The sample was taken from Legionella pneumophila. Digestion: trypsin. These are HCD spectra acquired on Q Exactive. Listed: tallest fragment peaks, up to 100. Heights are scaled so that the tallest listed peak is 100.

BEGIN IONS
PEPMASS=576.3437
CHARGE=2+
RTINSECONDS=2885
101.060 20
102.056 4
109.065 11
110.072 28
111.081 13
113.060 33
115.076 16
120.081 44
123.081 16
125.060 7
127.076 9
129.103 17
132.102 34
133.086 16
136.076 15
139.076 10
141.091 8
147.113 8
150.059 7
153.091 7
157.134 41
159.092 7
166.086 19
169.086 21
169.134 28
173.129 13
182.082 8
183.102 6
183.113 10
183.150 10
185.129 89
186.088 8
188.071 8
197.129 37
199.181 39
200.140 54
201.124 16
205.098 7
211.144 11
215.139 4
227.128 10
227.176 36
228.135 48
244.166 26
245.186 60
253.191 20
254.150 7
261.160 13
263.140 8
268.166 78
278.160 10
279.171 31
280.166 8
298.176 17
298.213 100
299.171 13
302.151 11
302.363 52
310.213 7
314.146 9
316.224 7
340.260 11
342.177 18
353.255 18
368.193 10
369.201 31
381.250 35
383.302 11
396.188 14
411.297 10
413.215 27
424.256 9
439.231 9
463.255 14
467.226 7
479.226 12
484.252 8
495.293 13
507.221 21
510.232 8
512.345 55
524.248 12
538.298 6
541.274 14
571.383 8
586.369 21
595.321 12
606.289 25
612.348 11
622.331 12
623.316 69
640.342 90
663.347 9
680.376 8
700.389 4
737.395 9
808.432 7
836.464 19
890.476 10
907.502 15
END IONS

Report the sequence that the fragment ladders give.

Precursor m/z 576.3437, charge 2+, neutral mass 1150.673 Da.

y ladder, read from the C-terminal end, beginning with water plus a proton (19.018):
y1 132.102: +113.084 = L/I
y2 245.186: +113.084 = L/I
y3 316.224: +71.038 = A
y5 512.345: +196.121 = perhaps P + V (order unknown)
Beyond the last y ion, up to the whole peptide (MH+): 639.34 = an unread stretch

b series | from N-terminus | start H+ (1.007):
b2 228.135: +227.128 = perhaps A + R, or L/I + N, or Q + V (order unknown)
b3 342.177: +114.042 = N
b4 413.215: +71.038 = A
b5 484.252: +71.037 = A
b6 541.274: +57.022 = G
b7 640.342: +99.068 = V
b8 737.395: +97.053 = P
b9 836.464: +99.069 = V
b10 907.502: +71.038 = A
Final b -> MH+ less water: 226.17 = a gap consistent with L/I + L/I

Together the steps give <227.128>NAAGVPVALL, with each open stretch written as its mass. Each L may be isoleucine.

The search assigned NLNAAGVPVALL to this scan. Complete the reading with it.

NL accounts for the 227.128 gap (calc. 227.127).
The whole peptide comes to 1150.671 Da, against 1150.673 measured.

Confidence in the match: 99%
Fragment assignments: 132.102 -> y1, 200.140 -> a2, 227.176 -> y2-H2O, 228.135 -> b2, 245.186 -> y2, 254.150 -> int. GVP, 268.166 -> int. PVA, 298.213 -> y3-H2O, 299.171 -> int. LNA, 314.146 -> int. NAAG, 316.224 -> y3, 342.177 -> b3, 381.250 -> int. PVAL, 396.188 -> b4-NH3, 413.215 -> b4, 467.226 -> b5-NH3, 484.252 -> b5, 512.345 -> y5, 524.248 -> b6-NH3, 541.274 -> b6, 612.348 -> a7, 622.331 -> b7-H2O, 623.316 -> b7-NH3, 640.342 -> b7, 737.395 -> b8, 836.464 -> b9, 890.476 -> b10-NH3, 907.502 -> b10